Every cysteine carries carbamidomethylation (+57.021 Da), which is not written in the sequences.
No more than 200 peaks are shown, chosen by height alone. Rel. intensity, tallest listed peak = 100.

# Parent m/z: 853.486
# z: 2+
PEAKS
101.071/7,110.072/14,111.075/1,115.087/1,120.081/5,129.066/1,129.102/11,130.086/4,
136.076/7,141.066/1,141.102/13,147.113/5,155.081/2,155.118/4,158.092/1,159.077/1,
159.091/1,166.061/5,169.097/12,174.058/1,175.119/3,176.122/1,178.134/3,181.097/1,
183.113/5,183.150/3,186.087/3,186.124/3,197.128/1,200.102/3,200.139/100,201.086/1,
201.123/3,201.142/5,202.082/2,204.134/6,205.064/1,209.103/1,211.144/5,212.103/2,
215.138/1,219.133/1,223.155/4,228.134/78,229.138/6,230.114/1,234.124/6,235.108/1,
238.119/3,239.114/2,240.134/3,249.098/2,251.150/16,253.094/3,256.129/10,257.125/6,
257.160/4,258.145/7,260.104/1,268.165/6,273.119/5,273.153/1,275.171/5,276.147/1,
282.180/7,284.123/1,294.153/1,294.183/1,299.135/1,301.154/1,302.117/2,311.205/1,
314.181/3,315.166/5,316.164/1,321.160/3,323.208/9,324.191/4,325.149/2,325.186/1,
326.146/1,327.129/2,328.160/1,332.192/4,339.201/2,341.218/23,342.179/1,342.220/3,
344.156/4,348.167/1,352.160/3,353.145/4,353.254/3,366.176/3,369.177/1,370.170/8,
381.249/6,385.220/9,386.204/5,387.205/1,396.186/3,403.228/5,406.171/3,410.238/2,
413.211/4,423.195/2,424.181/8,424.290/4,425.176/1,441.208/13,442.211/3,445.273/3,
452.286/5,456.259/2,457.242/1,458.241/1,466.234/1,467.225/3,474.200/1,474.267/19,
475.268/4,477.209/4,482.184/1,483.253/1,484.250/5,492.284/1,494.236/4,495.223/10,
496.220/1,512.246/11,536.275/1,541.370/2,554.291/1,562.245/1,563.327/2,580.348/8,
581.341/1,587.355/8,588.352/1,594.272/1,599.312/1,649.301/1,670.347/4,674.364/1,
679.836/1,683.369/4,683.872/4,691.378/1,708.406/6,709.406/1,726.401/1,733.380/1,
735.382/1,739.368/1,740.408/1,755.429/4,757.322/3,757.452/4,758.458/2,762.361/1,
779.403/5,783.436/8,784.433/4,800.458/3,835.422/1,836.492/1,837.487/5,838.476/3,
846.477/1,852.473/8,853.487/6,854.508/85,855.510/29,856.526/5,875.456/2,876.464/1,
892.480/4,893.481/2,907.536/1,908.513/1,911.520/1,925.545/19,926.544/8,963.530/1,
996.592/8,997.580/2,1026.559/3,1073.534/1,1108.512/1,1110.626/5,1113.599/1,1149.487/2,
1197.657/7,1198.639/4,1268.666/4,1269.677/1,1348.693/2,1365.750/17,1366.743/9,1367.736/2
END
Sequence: NILPASNAAPGLIAQQK [99%]
Modifications: none
Formula: C75H128N22O23
Explained intensity: 56%
Bonds covered: 12 of 16
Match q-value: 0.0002
Source protein: RPEL repeat protein (NCU02453, V5IMH6)
Measured neutral mass: 1704.957 Da
Order not fixed by the main ion series: N1-I2, P4-A5, A9-P10, G11-L12
Assignments:
mz,ion
147.113,y(1)
275.171,y(2)
403.228,y(3)
474.267,y(4)
587.355,y(5)
757.452,y(7)
925.545,y(9)
996.592,y(10)
1110.626,y(11)
1197.657,y(12)
1365.750,y(14)
228.134,b(2)
341.218,b(3)
129.102,y(1)-H2O
130.086,y(1)-NH3
257.160,y(2)-H2O
258.145,y(2)-NH3
385.220,y(3)-H2O
386.204,y(3)-NH3
456.259,y(4)-H2O
457.242,y(4)-NH3
837.487,y(8)-NH3
908.513,y(9)-NH3
323.208,b(3)-H2O
324.191,b(3)-NH3
492.284,b(5)-NH3
835.422,b(9)-NH3
200.139,a(2)
853.487,p^2
141.066,int AS-H2O
141.102,int PA-CO
155.081,int PG
158.092,int NA-CO
159.077,int AS
169.097,int PA
183.150,int LP-CO
186.087,int NA
200.102,int AQ
202.082,int SN
211.144,int LP
238.119,int PAS-H2O
240.134,int AAP
256.129,int PAS
257.125,int QQ
268.165,int PGL
273.119,int ASN
282.180,int LPA
328.160,int AQQ
339.201,int APGL
344.156,int ASNA
370.170,int PASN
381.249,int PGLI
441.208,int PASNA
452.286,int PGLIA
512.246,int PASNAA
580.348,int PGLIAQ
101.071,immonium Q
201.142,a(2) 13C
229.138,b(2) 13C
342.220,b(3) 13C
387.205,y(3)-NH3 13C
442.211,int PASNA 13C
475.268,y(4) 13C
758.458,y(7) 13C
926.544,y(9) 13C
1366.743,y(14) 13C
1367.736,y(14) 13C2

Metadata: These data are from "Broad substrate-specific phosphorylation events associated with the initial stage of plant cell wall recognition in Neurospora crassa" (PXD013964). In terms of species, the sample is from Neurospora crassa. Digestion was done with trypsin. Tandem mass spectra were obtained on Q Exactive.